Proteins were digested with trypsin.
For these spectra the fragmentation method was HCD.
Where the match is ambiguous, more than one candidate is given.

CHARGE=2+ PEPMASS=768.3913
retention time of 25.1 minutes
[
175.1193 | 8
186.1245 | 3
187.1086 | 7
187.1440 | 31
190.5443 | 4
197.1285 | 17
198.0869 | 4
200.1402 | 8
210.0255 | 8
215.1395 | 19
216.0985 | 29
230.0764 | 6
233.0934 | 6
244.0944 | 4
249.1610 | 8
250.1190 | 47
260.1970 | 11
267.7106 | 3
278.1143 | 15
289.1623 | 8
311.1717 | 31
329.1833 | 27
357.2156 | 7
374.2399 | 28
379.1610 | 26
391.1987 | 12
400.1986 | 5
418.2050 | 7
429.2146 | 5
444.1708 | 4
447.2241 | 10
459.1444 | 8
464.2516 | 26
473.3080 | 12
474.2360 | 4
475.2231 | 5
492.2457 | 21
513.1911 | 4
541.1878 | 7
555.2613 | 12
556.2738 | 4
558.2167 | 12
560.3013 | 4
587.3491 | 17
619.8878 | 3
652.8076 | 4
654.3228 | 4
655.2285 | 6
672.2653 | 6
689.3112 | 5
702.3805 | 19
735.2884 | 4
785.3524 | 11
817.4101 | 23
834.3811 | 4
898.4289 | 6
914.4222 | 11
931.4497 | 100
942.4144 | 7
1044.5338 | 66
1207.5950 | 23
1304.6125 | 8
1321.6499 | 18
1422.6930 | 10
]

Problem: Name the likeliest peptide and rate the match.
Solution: {"ITNYINDDNVNIK": "99%"}

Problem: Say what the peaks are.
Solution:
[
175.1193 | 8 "?"
186.1245 | 3 "?"
187.1086 | 7 "?"
187.1440 | 31 "a2"
190.5443 | 4 "?"
197.1285 | 17 "b2-H2O"
198.0869 | 4 "internal-TN-H2O"
200.1402 | 8 "?"
210.0255 | 8 "?"
215.1395 | 19 "b2"
216.0985 | 29 "internal-TN"
230.0764 | 6 "internal-ND"
233.0934 | 6 "?"
244.0944 | 4 "?"
249.1610 | 8 "?"
250.1190 | 47 "internal-NY-CO"
260.1970 | 11 "y2"
267.7106 | 3 "?"
278.1143 | 15 "internal-NY"
289.1623 | 8 "?"
311.1717 | 31 "b3-H2O"
329.1833 | 27 "b3"
357.2156 | 7 "y3-NH3"
374.2399 | 28 "y3"
379.1610 | 26 "internal-TNY"
391.1987 | 12 "internal-NYI"
400.1986 | 5 "y7-H2O²⁺"
418.2050 | 7 "?"
429.2146 | 5 "?"
444.1708 | 4 "internal-DDNV"
447.2241 | 10 "?"
459.1444 | 8 "internal-NDDN"
464.2516 | 26 "a4"
473.3080 | 12 "y4"
474.2360 | 4 "b4-H2O"
475.2231 | 5 "b4-NH3"
492.2457 | 21 "b4"
513.1911 | 4 "?"
541.1878 | 7 "?"
555.2613 | 12 "?"
556.2738 | 4 "?"
558.2167 | 12 "?"
560.3013 | 4 "?"
587.3491 | 17 "y5"
619.8878 | 3 "?"
652.8076 | 4 "y11-NH3²⁺"
654.3228 | 4 "?"
655.2285 | 6 "?"
672.2653 | 6 "?"
689.3112 | 5 "?"
702.3805 | 19 "y6"
735.2884 | 4 "?"
785.3524 | 11 "?"
817.4101 | 23 "y7"
834.3811 | 4 "?"
898.4289 | 6 "?"
914.4222 | 11 "y8-NH3"
931.4497 | 100 "y8"
942.4144 | 7 "?"
1044.5338 | 66 "y9"
1207.5950 | 23 "y10"
1304.6125 | 8 "y11-NH3"
1321.6499 | 18 "y11"
1422.6930 | 10 "y12"
]

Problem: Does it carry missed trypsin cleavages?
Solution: Missed cleavages: none.

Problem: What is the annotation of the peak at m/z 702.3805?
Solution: The ion at m/z 702.3805 is y6, corresponding to the last 6 residues (DNVNIK), charge 1+.

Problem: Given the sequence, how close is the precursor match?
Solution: The calculated value is m/z 768.3886, and the resulting error is +3.5 ppm.